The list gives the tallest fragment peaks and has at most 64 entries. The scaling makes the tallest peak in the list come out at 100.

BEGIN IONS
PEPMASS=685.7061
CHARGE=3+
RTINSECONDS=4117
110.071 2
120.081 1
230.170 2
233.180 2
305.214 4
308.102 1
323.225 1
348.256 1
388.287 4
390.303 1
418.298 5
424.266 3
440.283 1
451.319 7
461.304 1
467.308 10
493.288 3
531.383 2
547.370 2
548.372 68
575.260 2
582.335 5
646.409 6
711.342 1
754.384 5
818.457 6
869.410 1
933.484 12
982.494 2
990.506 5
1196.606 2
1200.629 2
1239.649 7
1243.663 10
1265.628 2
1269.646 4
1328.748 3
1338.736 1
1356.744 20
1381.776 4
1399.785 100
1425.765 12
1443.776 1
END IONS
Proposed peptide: [TMTpro]-LLDGDDGPLRC[Trioxidation]PK[TMTpro], 90%
PTMs: a TMTpro tag on the N-terminus, trioxidation on C11 and a TMTpro tag on K13 | Formula: C75[13C]14H149N19[15N]4O29S | Error: +0.1 ppm | Protein match: Copine-6 (Cpne6, A6KH05) | Position in protein: 481-493 | Measured neutral mass: 2054.096 Da | Order not shown by the fragments: G4-D5, P8-R10
Interpreted peaks:
305.21,whole tag
308.10,int(RC[Trioxidation])
390.30,a1
418.30,b1
424.27,int(GPLR)
451.32,y1
531.38,b2
548.37,y2
646.41,b3
818.46,b5
933.48,b6
990.51,b7
1328.75,a10
1338.74,b10-H2O
1356.74,b10

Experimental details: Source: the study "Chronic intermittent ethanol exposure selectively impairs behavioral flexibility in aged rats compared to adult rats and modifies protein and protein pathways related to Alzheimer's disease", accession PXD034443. The sample was prepared from Rattus norvegicus. Digested with trypsin. Spectra from Q Exactive HF.